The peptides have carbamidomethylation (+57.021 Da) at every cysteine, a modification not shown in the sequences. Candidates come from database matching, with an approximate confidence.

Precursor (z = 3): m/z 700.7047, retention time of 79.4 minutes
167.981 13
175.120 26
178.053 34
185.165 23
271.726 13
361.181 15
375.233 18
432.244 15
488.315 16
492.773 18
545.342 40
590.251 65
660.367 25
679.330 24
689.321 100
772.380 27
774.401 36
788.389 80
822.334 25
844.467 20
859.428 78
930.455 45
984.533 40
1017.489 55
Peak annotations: 175.12 = y1 | 361.18 = y3 | 590.25 = y5 | 689.32 = y6 | 788.39 = y7 | 859.43 = y8 | 930.46 = y9 | 1017.49 = y10 | 984.53 = b10 | 492.77 = b10²⁺ | 185.17 = a2
Suggested sequence: VIKEAGSALDVSAAVVNDEGR, 0.90
Formula: C88H150N26O33
Mass error: +3.0 ppm
Share of listed intensity explained: 64%
Bonds covered: 9 of 20
Source protein: histidine kinase (BATR1942_12335, A0ABM5LZR2)
Protein's organism: Bacillus atrophaeus
Measured neutral mass: 2099.092 Da

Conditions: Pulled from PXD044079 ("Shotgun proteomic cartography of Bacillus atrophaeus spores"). The analysed material came from Bacillus atrophaeus ATCC 9372. The sample: strain: ATCC 9372; material: spores; extract: SDS-PAGE single band, trypsin digest. The proteins had been digested by trypsin. Instrument used: Q Exactive HF.